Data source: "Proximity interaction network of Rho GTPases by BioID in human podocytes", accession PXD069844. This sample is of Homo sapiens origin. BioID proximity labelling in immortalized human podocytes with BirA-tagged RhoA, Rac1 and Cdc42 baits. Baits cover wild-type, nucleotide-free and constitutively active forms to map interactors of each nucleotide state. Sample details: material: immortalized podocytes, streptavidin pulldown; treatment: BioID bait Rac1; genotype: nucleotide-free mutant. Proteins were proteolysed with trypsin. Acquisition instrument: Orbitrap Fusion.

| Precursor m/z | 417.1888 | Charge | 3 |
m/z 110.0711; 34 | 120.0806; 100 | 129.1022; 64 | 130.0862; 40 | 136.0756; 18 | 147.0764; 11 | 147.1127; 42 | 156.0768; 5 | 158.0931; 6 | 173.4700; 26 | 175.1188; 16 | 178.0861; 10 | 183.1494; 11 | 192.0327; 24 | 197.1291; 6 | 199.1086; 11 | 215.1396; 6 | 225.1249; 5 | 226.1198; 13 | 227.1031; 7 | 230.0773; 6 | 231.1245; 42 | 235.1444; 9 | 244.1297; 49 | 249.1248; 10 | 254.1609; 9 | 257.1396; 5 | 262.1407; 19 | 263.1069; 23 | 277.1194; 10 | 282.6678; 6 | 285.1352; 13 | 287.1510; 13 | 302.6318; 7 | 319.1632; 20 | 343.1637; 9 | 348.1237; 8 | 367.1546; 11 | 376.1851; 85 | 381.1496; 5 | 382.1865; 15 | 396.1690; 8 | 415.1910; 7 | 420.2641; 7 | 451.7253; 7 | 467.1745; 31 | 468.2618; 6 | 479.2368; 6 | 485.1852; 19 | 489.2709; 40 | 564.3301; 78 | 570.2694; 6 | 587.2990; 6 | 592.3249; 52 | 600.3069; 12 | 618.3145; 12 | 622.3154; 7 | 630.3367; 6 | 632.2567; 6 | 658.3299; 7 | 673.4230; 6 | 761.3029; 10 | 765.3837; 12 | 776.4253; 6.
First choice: C[Carboxymethyl]K[Carboxymethyl]HFELGGDK
Assignment confidence: moderate
Precursor neutral mass: 1248.545 Da
Ions assigned: y1+ 147.1127, y2+ 262.1407, y3+ 319.1632, y4+ 376.1851, y5+ 489.2709, y6+ 618.3145, y7+ 765.3837, y8++ 451.7253, b2+ 348.1237, b3+ 485.1852, b4+ 632.2567, b5+ 761.3029, b5++ 381.1496, y1-H2O+ 129.1022, y1-NH3+ 130.0862, y2-H2O+ 244.1297, y6-H2O+ 600.3069, b3-H2O+ 467.1745, int GGD 230.0773, int FE-CO 249.1248, int HF-CO 257.1396, int FE 277.1194, int HF 285.1352, int LGGD 343.1637, imm H 110.0711, imm F 120.0806